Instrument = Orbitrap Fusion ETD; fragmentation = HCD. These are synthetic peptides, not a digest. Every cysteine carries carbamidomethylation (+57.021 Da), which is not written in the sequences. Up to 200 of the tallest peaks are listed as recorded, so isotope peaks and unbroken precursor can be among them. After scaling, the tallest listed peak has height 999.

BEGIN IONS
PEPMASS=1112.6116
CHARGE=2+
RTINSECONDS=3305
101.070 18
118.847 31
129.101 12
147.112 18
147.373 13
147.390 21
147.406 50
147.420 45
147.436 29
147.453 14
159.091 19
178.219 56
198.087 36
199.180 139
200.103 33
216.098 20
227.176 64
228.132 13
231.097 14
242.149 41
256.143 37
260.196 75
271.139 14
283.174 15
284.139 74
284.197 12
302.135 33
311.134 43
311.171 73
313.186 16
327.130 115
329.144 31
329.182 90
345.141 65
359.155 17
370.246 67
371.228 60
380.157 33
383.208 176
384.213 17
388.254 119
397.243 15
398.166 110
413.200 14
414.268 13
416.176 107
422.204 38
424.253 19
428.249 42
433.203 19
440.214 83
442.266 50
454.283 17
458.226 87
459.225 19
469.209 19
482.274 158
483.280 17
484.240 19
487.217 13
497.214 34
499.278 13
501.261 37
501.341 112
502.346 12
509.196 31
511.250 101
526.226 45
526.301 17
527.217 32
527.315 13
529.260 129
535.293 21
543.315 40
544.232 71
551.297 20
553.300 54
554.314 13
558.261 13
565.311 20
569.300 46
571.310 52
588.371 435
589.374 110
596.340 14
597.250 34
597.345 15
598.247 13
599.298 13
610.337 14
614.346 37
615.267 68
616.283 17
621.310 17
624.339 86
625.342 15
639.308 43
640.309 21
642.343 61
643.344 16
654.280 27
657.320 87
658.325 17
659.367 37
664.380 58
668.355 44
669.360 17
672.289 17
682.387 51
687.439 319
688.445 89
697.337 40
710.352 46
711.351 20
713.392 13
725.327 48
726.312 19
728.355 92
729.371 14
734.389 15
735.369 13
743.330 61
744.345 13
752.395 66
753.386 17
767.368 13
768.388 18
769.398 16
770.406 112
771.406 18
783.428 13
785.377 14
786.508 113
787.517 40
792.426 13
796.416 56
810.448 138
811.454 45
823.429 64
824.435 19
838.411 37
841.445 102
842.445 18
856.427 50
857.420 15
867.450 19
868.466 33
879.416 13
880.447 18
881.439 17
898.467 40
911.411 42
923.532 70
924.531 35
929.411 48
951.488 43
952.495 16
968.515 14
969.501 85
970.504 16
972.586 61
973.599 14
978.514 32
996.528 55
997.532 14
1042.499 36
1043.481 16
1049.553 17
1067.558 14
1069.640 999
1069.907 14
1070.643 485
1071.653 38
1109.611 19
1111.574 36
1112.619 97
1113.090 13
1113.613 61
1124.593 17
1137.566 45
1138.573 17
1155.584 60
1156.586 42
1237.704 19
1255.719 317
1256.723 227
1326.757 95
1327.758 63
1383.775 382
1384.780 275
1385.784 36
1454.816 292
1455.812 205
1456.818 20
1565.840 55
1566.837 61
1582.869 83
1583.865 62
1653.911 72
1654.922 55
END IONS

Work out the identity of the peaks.
101.070 (imm. Q); 129.101 (y1-H2O); 147.112 (y1); 159.091 (imm. W); 198.087 (internal GGT-H2O); 199.180 (a2); 200.103 (internal AQ); 216.098 (internal GGT); 227.176 (b2); 228.132 (internal IGG); 231.097 (internal TE); 242.149 (internal LQ); 256.143 (internal WP-CO); 260.196 (y2); 271.139 (internal AQA); 284.139 (internal WP); 284.197 (b3); 302.135 (internal TEA); 311.134 (internal EAQ-H2O); 311.171 (internal SLQ-H2O); 329.144 (internal EAQ); 329.182 (internal SLQ); 345.141 (internal GGTE); 359.155 (internal GTEA); 370.246 (y3-H2O); 371.228 (y3-NH3); 383.208 (internal PWV); 384.213 (internal PWV M+1); 388.254 (y3); 414.268 (a5); 424.253 (b5-H2O); 428.249 (internal VSLQ); 442.266 (b5); 482.274 (internal PWVV); 483.280 (internal PWVV M+1); 501.341 (y4); 502.346 (y4 M+1); 543.315 (a6); 553.300 (b6-H2O); 569.300 (internal PWVVS); 571.310 (b6); 588.371 (y5); 589.374 (y5 M+1); 614.346 (a7); 624.339 (b7-H2O); 625.342 (b7-H2O M+1); 642.343 (b7); 643.344 (b7 M+1); 682.387 (internal PWVVSL); 687.439 (y6); 688.445 (y6 M+1); 752.395 (b8-H2O); 753.386 (b8-H2O M+1); 770.406 (b8); 771.406 (b8 M+1); 783.428 (y14-NH3^2); 786.508 (y7); 787.517 (y7 M+1); 823.429 (b9-H2O); 824.435 (b9-H2O M+1); 841.445 (b9); 842.445 (b9 M+1); 880.447 (b10-H2O); 881.439 (b10-NH3); 898.467 (b10); 951.488 (b11-H2O); 952.495 (b11-H2O M+1); 969.501 (b11); 970.504 (b11 M+1); 972.586 (y8); 973.599 (y8 M+1); 1069.640 (y9); 1070.643 (y9 M+1); 1071.653 (y9 M+2); 1112.619 (precursor^2); 1137.566 (b12-H2O); 1138.573 (b12-H2O M+1); 1155.584 (b12); 1156.586 (b12 M+1); 1237.704 (y10-H2O); 1255.719 (y10); 1256.723 (y10 M+1); 1326.757 (y11); 1327.758 (y11 M+1); 1383.775 (y12); 1384.780 (y12 M+1); 1385.784 (y12 M+2); 1454.816 (y13); 1455.812 (y13 M+1); 1456.818 (y13 M+2); 1565.840 (y14-NH3); 1566.837 (y14-NH3 M+1); 1582.869 (y14); 1583.865 (y14 M+1); 1653.911 (y15); 1654.922 (y15 M+1)

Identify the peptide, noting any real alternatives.
IIGGTEAQAGAWPWVVSLQIK 0.99

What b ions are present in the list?
b2, b3, b5, b6, b7, b8, b9, b10, b11 and b12.

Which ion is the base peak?
m/z 1069.640, ion y9, the last 9 residues (PWVVSLQIK), charge 1+.

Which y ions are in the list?
y1, y2, y3, y4, y5, y6, y7, y8, y9, y10, y11, y12, y13, y14 and y15.

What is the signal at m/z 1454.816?
The peak at m/z 1454.816 belongs to y13, i.e. the last 13 residues (AGAWPWVVSLQIK), charge 1+.